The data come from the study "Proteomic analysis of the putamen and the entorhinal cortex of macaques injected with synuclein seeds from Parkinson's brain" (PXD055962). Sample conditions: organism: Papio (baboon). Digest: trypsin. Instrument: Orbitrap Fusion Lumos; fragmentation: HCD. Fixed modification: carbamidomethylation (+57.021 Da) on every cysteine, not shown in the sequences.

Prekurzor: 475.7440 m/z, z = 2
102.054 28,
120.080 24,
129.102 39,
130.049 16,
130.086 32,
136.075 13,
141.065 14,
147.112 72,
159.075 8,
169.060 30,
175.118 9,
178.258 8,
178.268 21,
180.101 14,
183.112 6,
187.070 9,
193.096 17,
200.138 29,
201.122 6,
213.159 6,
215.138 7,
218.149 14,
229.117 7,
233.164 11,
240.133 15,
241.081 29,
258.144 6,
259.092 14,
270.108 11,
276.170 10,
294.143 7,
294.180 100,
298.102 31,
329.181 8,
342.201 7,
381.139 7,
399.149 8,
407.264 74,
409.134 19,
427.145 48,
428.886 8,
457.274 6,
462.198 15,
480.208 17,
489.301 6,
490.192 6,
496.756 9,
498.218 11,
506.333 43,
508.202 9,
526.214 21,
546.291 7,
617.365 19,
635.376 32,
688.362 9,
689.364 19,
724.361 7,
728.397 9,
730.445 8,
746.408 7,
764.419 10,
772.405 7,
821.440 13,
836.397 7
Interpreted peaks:
* 294.180 = y2
* 407.264 = y3
* 147.112 = y1
* 427.145 = b4-H2O
* 506.333 = y4
* 129.102 = y1-H2O
* 635.376 = y5
* 130.086 = y1-NH3
* 298.102 = b3-H2O
* 169.060 = b2-H2O
* 241.081 = EE-H2O internal
* 102.054 = a1
* 120.080 = imm F
* 526.214 = b5-H2O
* 617.365 = y5-H2O
* 259.092 = EE internal
* 821.440 = y7
* 764.419 = y6
* 276.170 = y2-H2O
* 187.070 = b2
* 159.075 = a2
* 746.408 = y6-H2O
* 229.117 = EV internal
* 342.201 = EVL internal
* 489.301 = y4-NH3
* 213.159 = VL internal
* 201.122 = EV-CO internal
Candidate: EGEEVLFK, 99%
Chemical formula: C43H67N9O15
Theoretical neutral mass: 949.4757 Da
Explained intensity: 64%
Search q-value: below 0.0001
Measured neutral mass: 949.473 Da